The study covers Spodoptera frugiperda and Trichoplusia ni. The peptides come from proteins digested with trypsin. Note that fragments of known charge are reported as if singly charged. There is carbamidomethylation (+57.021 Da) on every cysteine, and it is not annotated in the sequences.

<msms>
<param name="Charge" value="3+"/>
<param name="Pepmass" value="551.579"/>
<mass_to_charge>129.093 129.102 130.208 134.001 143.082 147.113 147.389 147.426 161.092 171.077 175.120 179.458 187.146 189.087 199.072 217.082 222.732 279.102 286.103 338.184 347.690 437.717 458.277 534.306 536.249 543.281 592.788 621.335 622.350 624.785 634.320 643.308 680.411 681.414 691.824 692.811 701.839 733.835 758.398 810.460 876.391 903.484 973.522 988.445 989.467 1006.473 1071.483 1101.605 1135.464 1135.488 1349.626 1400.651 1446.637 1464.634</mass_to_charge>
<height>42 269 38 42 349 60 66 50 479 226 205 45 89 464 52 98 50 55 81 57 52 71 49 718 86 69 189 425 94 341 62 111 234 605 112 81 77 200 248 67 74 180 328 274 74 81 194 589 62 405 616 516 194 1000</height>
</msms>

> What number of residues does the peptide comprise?
The peptide is 14 residues long.

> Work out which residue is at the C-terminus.
Arginine, written R.

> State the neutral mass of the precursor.
First m/z − 1.00728, then × 3: 1651.715 Da.

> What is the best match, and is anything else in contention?
STDTLM[+15.9949]DDHSPVYR (99%)

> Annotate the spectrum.
- y(12), 1464.634
- y(4), 534.306
- y(11), 1349.626
- y(12)-CH4SO, 1400.651
- a(2), 161.092
- b(2), 189.087
- y(5), 621.335
- y(9), 1135.488
- y(10)^2+, 624.785
- y(8), 988.445
- y(6), 758.398
- b(2)-H2O, 171.077
- y(1), 175.120
- y(9)-CH4SO, 1071.483
- y(12)-H2O, 1446.637
- y(10)-CH4SO^2+, 592.788
- int(TD), 217.082
- b(3)-H2O, 286.103
- y(2), 338.184
- int(TD-H2O), 199.072

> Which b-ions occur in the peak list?
b2.